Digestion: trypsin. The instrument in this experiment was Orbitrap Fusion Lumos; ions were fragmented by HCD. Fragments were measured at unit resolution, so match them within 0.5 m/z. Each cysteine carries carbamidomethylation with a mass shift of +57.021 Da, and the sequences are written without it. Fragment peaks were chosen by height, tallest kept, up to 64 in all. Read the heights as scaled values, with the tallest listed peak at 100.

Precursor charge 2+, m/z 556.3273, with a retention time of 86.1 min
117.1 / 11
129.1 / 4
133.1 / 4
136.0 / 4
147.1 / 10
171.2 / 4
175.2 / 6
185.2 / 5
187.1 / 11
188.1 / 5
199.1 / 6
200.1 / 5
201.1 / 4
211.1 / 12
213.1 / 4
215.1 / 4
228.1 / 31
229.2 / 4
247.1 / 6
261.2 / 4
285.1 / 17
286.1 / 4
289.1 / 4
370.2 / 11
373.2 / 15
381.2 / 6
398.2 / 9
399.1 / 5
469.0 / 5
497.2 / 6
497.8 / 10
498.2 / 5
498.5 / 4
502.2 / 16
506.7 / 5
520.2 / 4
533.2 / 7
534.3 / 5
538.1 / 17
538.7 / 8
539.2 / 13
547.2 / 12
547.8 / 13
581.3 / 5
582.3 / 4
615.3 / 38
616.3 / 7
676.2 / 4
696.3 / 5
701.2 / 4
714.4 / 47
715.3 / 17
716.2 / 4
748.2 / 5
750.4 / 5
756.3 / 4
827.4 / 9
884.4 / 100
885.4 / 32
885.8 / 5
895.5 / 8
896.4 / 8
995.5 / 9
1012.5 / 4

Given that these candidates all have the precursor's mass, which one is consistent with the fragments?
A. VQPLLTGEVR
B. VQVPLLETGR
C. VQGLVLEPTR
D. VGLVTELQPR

VQGLVLEPTR (C).

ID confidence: very high
Assigned peaks:
ion	m/z
y1	175.2
b2-NH3	211.1
b2	228.1
b3	285.1
a4	370.2
y3	373.2
b4-NH3	381.2
b4	398.2
b5	497.2
y9-H2O++	497.8
y4	502.2
y9++	506.7
precursor-H2O++	547.2
y5	615.3
y5 isotope	616.3
y6	714.4
y6 isotope	715.3
y7	827.4
y8	884.4
y8 isotope	885.4
y9-NH3	995.5
y9	1012.5